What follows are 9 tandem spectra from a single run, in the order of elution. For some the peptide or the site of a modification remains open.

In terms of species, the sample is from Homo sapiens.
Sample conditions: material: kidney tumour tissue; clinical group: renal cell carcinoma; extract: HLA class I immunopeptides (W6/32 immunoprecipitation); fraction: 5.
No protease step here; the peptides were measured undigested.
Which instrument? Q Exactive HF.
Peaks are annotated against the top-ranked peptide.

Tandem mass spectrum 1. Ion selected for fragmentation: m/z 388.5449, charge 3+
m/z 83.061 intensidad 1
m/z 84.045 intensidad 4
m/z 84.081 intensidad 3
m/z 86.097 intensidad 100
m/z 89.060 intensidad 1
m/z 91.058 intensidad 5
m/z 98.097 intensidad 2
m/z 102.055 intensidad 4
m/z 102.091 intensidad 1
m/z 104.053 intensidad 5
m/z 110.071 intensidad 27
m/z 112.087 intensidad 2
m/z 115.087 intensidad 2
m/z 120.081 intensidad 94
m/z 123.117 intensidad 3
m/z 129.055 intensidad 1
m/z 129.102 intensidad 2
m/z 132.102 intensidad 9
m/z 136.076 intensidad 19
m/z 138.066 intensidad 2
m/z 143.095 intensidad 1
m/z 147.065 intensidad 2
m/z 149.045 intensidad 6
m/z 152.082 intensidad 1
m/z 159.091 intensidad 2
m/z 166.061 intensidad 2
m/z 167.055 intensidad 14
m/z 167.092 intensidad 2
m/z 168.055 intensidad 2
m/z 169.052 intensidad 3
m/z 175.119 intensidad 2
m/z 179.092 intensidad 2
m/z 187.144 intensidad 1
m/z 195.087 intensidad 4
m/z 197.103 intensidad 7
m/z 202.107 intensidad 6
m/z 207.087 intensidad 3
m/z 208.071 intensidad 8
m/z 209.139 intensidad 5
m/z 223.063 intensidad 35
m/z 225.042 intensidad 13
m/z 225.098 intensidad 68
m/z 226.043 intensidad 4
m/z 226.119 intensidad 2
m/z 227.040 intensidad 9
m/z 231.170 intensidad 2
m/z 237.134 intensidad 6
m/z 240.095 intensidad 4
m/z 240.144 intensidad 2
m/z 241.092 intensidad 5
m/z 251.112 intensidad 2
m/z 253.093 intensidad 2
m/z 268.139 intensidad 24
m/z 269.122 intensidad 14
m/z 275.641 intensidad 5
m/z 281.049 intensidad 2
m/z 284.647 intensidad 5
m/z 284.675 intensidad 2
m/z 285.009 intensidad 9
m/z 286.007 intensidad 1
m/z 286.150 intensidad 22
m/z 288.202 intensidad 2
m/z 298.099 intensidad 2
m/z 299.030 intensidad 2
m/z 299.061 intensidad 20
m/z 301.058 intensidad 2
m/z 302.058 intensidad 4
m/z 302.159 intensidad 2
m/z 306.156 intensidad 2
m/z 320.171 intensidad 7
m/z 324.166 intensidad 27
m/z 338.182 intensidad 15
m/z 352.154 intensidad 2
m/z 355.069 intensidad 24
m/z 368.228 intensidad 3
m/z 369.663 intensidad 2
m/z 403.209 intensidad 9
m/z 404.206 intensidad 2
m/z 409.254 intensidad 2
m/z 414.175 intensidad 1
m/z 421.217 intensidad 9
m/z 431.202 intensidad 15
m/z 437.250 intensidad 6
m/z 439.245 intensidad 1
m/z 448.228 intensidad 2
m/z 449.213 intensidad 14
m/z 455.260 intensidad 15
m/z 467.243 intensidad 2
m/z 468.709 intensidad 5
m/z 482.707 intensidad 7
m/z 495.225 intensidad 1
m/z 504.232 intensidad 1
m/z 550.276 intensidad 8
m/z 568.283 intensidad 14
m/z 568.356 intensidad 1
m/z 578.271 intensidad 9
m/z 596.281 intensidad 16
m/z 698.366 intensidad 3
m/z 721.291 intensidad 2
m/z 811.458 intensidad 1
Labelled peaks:
- imm E-H2O, 84.05
- imm L/I, 86.10
- a1, 102.06
- imm H, 110.07
- imm R-NH3, 112.09
- imm F, 120.08
- y1, 132.10
- imm Y, 136.08
- int(SH-CO), 197.10
- int(SH-H2O), 207.09
- int(HV-CO), 209.14
- int(SH), 225.10
- y2, 231.17
- int(HV), 237.13
- b2-H2O, 268.14
- b2-NH3, 269.12
- y5++, 284.68
- b2, 286.15
- int(SHV-H2O), 306.16
- int(RY), 320.17
- int(SHV), 324.17
- int(ISH), 338.18
- y3, 368.23
- a3, 421.22
- b3-H2O, 431.20
- y4-H2O, 437.25
- b3, 449.21
- y4, 455.26
- a4, 568.28
- b4-H2O, 578.27
- b4, 596.28
Best match: ERYFISHVL (confidence 0.99)
Precursor mass error: -0.5 ppm
Matched intensity: 66%
Neutral mass: 1162.613 Da
Residues whose order the peaks leave open: E1-R2

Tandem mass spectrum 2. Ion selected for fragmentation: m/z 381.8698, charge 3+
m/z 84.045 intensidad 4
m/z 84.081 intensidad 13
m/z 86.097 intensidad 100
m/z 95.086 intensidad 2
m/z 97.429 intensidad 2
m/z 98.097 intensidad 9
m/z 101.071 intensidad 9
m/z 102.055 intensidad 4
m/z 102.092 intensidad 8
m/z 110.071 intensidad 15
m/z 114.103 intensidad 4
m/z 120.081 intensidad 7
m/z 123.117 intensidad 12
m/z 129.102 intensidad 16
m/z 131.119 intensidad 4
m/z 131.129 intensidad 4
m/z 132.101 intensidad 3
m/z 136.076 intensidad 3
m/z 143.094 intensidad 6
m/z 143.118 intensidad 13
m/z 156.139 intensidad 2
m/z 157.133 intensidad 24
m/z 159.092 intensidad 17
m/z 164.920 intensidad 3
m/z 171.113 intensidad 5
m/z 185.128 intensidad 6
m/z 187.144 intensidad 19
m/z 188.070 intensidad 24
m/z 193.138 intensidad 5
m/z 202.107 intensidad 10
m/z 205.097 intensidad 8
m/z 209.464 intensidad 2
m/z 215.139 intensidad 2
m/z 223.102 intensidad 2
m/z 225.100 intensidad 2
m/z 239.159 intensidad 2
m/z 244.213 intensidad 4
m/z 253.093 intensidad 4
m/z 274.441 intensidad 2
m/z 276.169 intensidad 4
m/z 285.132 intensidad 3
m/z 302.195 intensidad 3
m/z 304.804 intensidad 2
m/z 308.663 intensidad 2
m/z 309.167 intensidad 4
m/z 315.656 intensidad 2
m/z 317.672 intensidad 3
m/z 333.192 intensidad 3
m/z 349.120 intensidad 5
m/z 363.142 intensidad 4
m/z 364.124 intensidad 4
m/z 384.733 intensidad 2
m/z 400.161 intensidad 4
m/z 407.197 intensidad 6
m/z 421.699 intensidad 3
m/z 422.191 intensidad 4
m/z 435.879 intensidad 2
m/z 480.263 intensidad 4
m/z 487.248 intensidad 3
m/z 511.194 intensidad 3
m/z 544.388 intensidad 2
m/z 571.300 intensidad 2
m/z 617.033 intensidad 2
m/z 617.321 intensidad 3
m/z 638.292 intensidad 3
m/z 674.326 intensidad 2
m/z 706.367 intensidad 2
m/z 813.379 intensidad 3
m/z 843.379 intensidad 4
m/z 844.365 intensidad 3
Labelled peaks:
- imm Q-NH3, 84.05
- imm K-NH3, 84.08
- imm L/I, 86.10
- imm Q, 101.07
- imm H, 110.07
- imm F, 120.08
- a2, 143.12
- int(AL-CO), 157.13
- imm W, 159.09
- b2, 171.11
- int(AL), 185.13
- y1, 205.10
- int(DH-CO), 225.10
- int(DH), 253.09
- int(FK), 276.17
- int(HF), 285.13
- y4++, 309.17
- y2, 333.19
- int(DHF), 400.16
- y6-H2O++, 421.70
- y6-NH3++, 422.19
- y3, 480.26
- y7++, 487.25
- y4, 617.32
- y6-NH3, 843.38
Best match: VALQDHFKW (confidence 0.99)
Precursor mass error: +0.3 ppm
Matched intensity: 56%
Neutral mass: 1142.588 Da
Residues whose order the peaks leave open: V1-A2, L3-D5

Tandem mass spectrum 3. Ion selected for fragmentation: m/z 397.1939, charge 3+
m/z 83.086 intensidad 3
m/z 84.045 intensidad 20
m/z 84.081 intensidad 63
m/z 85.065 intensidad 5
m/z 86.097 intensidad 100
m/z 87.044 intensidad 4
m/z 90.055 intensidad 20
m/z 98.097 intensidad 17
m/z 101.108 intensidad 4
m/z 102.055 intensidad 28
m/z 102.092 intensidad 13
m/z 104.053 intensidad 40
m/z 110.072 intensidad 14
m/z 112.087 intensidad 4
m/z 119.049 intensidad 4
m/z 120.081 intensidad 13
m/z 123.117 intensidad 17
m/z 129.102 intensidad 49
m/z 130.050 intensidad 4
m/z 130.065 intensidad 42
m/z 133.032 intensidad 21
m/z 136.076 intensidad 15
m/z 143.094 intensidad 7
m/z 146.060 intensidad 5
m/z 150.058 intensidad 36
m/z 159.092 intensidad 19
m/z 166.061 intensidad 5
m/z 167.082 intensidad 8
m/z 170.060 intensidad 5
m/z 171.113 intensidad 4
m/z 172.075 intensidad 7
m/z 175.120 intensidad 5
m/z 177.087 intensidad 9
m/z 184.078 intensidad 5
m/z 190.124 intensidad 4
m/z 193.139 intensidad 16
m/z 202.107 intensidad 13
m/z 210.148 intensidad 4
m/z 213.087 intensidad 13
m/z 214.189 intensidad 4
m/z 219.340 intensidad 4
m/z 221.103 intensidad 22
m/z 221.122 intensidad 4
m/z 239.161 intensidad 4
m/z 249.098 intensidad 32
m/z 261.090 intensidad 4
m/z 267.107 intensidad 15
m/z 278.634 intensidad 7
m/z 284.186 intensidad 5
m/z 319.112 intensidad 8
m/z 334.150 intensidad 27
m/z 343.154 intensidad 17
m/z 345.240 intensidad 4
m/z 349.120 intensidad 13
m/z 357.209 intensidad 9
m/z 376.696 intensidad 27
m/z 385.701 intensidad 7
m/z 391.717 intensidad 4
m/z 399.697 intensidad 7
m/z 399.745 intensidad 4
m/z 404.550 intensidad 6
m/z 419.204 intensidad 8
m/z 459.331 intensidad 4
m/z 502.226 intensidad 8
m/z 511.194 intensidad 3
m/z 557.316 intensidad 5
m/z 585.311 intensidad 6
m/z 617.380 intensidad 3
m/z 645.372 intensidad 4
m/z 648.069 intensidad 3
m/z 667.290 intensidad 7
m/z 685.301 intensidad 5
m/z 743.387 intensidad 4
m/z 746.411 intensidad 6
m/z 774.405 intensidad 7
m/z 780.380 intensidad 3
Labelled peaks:
- imm E-H2O, 84.05
- imm L/I, 86.10
- a1, 102.06
- imm M, 104.05
- imm H, 110.07
- imm R-NH3, 112.09
- imm F, 120.08
- y1, 150.06
- b2-H2O, 249.10
- y2-H2O, 261.09
- b2, 267.11
- b5-H2O++, 334.15
- b5++, 343.15
- b6++, 399.70
- int(FDR), 419.20
- b4-H2O, 511.19
- b5-H2O, 667.29
- b5, 685.30
- b6-H2O, 780.38
Best match: EHFDRILEM (confidence 0.85); else anything else (confidence 0.15)
Precursor mass error: +0.1 ppm
Matched intensity: 40%
Neutral mass: 1188.560 Da
Residues whose order the peaks leave open: E1-H2, F3-R5, L7-E8

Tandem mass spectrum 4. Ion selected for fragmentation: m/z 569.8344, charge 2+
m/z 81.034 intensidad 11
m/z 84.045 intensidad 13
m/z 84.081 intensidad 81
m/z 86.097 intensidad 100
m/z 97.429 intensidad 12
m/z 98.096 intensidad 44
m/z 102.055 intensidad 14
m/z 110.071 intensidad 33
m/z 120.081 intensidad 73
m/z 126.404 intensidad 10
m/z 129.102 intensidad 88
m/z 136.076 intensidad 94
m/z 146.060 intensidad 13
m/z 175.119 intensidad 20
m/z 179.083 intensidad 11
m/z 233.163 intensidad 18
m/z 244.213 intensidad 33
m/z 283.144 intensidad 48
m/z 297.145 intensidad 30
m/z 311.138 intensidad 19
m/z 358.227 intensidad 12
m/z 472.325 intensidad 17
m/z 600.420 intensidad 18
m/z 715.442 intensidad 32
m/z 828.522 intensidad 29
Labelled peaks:
- imm K-NH3, 84.08
- imm L/I, 86.10
- imm F, 120.08
- imm Y, 136.08
- y1, 175.12
- a2, 283.14
- b2, 311.14
- y6++, 358.23
- y4, 472.33
- y5, 600.42
- y6, 715.44
- y7, 828.52
Best match: YFIDKLALR (confidence 0.99)
Precursor mass error: -0.3 ppm
Matched intensity: 62%
Neutral mass: 1137.654 Da
Residues whose order the peaks leave open: Y1-F2, L6-L8

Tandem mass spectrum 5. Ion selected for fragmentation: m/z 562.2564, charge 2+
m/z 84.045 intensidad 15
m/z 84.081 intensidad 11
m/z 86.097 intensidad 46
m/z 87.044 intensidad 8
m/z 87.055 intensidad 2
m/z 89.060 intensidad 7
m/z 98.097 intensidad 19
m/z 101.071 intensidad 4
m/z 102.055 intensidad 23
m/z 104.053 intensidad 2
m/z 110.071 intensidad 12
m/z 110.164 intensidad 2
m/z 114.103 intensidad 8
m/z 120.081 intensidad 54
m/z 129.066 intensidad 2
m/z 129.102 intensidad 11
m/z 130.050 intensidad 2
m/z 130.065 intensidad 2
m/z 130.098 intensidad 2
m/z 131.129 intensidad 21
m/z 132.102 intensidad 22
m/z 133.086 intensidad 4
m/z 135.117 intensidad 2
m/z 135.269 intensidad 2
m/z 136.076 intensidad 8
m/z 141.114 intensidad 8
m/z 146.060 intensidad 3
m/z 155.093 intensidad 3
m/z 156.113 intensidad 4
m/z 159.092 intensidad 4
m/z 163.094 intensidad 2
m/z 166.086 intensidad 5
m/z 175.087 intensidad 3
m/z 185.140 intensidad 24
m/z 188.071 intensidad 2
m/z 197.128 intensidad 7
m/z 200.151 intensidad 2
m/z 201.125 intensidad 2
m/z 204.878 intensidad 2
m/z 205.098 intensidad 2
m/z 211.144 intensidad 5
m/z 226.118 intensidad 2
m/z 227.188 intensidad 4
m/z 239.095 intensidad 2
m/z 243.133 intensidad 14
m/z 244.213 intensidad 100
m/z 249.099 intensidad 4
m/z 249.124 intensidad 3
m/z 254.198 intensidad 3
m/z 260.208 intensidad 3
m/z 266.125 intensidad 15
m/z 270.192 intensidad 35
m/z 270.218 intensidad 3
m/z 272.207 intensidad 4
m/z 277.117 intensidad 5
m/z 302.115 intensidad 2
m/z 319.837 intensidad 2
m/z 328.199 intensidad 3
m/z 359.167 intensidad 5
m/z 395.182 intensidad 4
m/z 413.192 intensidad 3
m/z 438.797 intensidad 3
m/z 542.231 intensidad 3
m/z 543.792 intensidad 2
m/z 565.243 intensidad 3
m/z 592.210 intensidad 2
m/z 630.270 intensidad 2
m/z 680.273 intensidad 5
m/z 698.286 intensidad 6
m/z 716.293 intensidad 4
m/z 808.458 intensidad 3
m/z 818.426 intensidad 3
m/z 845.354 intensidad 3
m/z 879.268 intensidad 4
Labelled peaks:
- imm E-H2O, 84.05
- imm L/I, 86.10
- imm Q, 101.07
- imm E, 102.06
- imm H, 110.07
- imm F, 120.08
- y1, 132.10
- y2-H2O, 243.13
- b2-NH3, 249.10
- b2, 266.13
- b3-H2O, 395.18
- b3, 413.19
- b4, 542.23
- b6-H2O, 698.29
- b6, 716.29
- b7-H2O, 845.35
Best match: HQFESSFEL (confidence 0.80); else anything else (confidence 0.20)
Neutral mass: 1122.498 Da

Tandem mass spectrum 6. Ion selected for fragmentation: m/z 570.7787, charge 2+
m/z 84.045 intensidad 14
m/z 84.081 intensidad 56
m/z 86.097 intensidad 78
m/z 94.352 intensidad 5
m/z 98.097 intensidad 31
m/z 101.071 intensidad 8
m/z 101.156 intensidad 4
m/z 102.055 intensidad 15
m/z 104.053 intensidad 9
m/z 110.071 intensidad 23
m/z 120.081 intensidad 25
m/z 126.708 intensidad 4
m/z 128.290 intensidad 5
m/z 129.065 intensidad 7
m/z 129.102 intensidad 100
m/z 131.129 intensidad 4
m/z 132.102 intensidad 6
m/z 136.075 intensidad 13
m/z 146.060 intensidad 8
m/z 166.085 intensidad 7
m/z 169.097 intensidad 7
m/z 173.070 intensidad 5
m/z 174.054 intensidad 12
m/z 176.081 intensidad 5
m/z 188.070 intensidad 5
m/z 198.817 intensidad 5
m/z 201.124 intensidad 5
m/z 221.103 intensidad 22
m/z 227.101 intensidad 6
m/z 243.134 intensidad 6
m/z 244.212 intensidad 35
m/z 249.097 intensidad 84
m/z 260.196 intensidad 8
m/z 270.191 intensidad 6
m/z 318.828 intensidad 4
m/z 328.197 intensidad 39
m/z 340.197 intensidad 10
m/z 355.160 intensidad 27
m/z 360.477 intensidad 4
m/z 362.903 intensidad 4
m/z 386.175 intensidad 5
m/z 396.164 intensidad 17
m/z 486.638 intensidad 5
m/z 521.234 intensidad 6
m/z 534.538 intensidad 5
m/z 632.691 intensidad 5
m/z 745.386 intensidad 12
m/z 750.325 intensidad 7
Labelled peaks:
- a1, 84.05
- imm K-NH3, 84.08
- imm L/I, 86.10
- imm Q, 101.07
- imm E, 102.06
- imm M, 104.05
- imm H, 110.07
- imm F, 120.08
- y1, 132.10
- a2, 221.10
- b2, 249.10
- y2, 260.20
- int(PEQ), 355.16
- b3, 396.16
- y6, 745.39
- b6, 750.33
Best match: (-17.03)-QHFPEQMKL (confidence 0.60); else anything else (confidence 0.40)
Neutral mass: 1139.543 Da

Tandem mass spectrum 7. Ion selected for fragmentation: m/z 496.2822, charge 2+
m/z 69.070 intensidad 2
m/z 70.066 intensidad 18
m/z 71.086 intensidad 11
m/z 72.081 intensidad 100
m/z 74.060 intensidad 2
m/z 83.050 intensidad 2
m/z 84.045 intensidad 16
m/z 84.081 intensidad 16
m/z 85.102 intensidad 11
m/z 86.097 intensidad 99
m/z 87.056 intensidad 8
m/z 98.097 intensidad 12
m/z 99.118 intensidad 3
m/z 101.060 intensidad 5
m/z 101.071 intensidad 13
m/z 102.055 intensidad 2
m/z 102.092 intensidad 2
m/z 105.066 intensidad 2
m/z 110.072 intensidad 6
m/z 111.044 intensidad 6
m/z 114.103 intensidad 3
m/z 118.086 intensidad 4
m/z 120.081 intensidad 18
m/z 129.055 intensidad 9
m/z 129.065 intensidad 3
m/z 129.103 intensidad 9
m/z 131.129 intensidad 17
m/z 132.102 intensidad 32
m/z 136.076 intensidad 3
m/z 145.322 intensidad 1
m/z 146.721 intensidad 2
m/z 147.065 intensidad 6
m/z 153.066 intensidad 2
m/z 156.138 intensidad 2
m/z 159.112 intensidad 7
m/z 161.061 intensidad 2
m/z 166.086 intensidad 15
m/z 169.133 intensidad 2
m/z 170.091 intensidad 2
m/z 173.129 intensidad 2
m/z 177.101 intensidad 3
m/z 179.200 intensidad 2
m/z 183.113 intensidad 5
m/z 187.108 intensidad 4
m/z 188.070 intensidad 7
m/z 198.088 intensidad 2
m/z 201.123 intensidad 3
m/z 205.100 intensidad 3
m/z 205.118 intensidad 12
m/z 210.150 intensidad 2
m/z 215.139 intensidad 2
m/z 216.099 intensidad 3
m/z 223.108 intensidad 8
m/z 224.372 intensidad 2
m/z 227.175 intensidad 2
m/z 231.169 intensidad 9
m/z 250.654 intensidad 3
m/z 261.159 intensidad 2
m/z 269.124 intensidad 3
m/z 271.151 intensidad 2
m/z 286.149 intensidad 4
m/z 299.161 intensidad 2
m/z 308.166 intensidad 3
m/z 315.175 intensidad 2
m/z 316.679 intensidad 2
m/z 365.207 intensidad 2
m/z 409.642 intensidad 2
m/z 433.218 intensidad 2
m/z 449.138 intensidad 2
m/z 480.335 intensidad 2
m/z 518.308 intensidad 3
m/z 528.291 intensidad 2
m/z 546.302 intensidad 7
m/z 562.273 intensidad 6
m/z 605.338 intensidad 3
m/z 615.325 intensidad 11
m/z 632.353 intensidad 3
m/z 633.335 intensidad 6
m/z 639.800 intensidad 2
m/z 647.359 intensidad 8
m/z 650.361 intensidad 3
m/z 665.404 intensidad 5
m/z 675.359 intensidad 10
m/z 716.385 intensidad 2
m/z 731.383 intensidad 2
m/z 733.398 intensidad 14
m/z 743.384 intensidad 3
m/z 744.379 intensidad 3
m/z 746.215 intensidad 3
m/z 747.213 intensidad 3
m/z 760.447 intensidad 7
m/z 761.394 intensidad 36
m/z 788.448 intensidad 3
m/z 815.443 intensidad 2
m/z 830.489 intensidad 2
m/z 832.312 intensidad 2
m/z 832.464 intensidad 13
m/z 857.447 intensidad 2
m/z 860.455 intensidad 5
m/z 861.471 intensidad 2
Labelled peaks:
- imm V, 72.08
- imm E-H2O, 84.05
- imm L/I, 86.10
- imm Q, 101.07
- a1, 102.06
- imm F, 120.08
- y1, 132.10
- int(LS-CO), 173.13
- int(LS-H2O), 183.11
- int(SQ-H2O), 198.09
- int(LS), 201.12
- int(SQ), 216.10
- y2, 231.17
- int(FL), 261.16
- b2-NH3, 269.12
- b2, 286.15
- b5-H2O++, 308.17
- b3, 433.22
- a4, 518.31
- b4-H2O, 528.29
- b4, 546.30
- a5, 605.34
- b5-H2O, 615.33
- b5, 633.34
- a6, 733.40
- b6-H2O, 743.38
- b6, 761.39
- a7, 832.46
- b7, 860.46
Best match: ERFLSQVL (confidence 0.90)
Precursor mass error: +0.0 ppm
Matched intensity: 56%
Neutral mass: 990.550 Da
Residues whose order the peaks leave open: E1-R2

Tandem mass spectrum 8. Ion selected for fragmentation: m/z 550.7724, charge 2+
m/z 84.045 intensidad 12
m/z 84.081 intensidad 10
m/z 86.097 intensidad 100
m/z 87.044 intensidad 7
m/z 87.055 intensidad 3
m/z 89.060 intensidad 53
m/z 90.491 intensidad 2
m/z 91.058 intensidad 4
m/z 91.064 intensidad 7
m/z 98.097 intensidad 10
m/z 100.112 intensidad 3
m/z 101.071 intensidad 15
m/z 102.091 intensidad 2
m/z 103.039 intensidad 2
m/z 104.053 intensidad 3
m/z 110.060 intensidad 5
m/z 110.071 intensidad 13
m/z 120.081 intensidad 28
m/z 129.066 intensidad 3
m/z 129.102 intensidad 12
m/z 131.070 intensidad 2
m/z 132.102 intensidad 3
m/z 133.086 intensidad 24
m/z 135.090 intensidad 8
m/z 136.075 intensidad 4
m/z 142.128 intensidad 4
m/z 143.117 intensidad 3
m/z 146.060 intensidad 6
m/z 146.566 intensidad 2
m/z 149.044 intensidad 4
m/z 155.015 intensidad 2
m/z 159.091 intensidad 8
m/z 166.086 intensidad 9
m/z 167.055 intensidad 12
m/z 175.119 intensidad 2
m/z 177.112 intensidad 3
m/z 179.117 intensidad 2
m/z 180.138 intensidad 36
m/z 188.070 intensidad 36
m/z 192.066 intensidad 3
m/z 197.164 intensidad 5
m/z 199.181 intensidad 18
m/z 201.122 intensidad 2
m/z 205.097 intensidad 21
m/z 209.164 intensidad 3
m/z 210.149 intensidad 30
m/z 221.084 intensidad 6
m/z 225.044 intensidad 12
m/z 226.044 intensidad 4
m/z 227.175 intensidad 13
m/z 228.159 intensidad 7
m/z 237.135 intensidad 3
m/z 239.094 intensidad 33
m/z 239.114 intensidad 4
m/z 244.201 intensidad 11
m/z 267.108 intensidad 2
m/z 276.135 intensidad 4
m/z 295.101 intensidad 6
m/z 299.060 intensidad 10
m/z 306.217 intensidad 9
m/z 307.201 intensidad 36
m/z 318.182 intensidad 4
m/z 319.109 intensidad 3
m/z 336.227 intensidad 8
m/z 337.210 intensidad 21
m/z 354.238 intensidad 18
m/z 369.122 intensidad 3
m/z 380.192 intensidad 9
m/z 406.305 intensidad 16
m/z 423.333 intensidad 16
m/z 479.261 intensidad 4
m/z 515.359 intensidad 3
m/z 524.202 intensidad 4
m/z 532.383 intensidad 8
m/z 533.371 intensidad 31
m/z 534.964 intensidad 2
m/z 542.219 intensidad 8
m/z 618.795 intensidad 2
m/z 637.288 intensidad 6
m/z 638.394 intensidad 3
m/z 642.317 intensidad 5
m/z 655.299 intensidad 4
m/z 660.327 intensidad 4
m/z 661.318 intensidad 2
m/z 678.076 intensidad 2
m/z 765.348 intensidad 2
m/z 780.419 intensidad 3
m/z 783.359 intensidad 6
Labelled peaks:
- imm Q-NH3, 84.05
- imm L/I, 86.10
- imm Q, 101.07
- imm H, 110.07
- imm W, 159.09
- y1, 205.10
- b2, 239.11
- y2, 318.18
- b5-H2O, 524.20
- b5, 542.22
- b6-H2O, 637.29
- b6, 655.30
- b7-H2O, 765.35
- b7, 783.36
Best match: HTTDSLQLW (confidence 0.70); else anything else (confidence 0.30)
Neutral mass: 1099.530 Da

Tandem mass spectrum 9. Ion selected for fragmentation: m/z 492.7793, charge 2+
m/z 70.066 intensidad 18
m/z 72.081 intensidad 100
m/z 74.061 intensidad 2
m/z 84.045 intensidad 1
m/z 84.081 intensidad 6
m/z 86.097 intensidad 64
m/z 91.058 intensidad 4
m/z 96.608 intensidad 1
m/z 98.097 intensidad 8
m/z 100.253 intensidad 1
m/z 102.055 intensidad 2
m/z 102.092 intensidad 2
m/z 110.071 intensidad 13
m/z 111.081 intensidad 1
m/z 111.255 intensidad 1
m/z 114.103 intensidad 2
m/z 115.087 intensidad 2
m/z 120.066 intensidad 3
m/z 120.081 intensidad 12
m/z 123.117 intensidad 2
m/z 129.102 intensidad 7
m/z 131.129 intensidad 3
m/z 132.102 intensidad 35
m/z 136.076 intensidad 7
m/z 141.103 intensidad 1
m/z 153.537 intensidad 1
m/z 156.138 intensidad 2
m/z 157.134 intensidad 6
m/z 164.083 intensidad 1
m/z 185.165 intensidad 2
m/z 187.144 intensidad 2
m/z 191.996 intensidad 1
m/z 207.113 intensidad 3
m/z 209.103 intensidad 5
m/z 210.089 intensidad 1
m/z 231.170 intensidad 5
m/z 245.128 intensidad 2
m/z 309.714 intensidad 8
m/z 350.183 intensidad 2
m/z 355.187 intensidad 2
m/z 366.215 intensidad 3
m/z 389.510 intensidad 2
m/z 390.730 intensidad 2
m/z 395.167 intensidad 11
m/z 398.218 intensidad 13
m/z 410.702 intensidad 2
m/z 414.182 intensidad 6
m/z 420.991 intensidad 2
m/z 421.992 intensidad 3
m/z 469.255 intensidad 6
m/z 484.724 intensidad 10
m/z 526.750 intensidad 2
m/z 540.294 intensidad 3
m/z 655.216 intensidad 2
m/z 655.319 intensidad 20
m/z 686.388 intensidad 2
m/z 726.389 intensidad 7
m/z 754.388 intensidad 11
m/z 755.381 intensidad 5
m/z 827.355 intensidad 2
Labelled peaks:
- imm V, 72.08
- imm L/I, 86.10
- imm H, 110.07
- imm F, 120.08
- y1, 132.10
- int(HA), 209.10
- y2, 231.17
- int(HAAD), 395.17
- b3, 398.22
- b4, 469.26
- b5, 540.29
- b6, 655.32
- a7, 726.39
- b7, 754.39
Best match: FLHAADVVL (confidence 0.90)
Precursor mass error: +0.0 ppm
Matched intensity: 67%
Neutral mass: 983.544 Da
Residues whose order the peaks leave open: F1-H3